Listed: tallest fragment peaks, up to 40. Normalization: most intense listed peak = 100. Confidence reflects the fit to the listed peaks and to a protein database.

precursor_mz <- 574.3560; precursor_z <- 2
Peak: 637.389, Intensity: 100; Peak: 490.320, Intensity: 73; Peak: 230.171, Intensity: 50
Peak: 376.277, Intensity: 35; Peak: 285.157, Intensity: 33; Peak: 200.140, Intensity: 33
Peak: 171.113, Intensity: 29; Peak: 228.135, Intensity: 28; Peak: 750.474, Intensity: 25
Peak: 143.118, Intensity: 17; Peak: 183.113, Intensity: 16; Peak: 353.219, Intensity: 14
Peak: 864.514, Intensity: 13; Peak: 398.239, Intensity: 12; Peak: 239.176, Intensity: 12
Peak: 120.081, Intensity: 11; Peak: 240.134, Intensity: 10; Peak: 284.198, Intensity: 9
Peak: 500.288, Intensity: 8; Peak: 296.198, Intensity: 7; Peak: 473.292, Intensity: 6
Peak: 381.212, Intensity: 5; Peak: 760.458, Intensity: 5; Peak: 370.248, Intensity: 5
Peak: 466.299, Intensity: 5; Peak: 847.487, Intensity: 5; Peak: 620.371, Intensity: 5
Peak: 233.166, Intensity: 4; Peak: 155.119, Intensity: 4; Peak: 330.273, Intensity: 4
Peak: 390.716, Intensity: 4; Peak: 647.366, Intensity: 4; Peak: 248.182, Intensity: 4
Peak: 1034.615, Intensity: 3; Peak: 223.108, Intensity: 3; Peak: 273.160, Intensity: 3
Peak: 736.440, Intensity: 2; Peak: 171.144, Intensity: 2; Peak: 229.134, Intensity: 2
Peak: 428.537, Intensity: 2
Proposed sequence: IGLNLFNK[TMT6plex] - secure
Modifications: a TMT 6/10/11-plex tag on K8
Monoisotopic mass: 1146.6964 Da
Order not fixed by the main ion series: none
Fragment ions: 376.277 (y1 +K[TMT6plex]), 490.320 (y2 +N), 637.389 (y3 +F), 750.474 (y4 +L), 864.514 (y5 +N), 1034.615 (y7 +GL), 171.113 (b2 +IG), 284.198 (b3 +L), 398.239 (b4 +N), 473.292 (y2-17), 847.487 (y5-17), 381.212 (b4-17), 143.118 (a2), 370.248 (a4), 200.140 (int. LN-28), 228.135 (int. LN), 285.157 (int. GLN), 120.081 (F immonium), 230.171 (cleaved tag)

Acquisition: Organism: Mus musculus. Myelin purified from brain by sucrose gradient; acetone precipitation, DTT reduction, acrylamide alkylation, trypsin digestion, TMTsixplex labelling, OFFGEL fractionation (12 fractions), StageTip desalting; Easy-nLC C18 60 min gradient, Orbitrap Velos HCD top10. Recorded for this sample: material: brain myelin; mixed conditions: wild type and FA2H knockout at 6, 13 and 17 months. Protein cleavage by trypsin. Instrument = LTQ Orbitrap Velos. Fragment m/z values are singly charged equivalents where a charge could be assigned, and as recorded otherwise.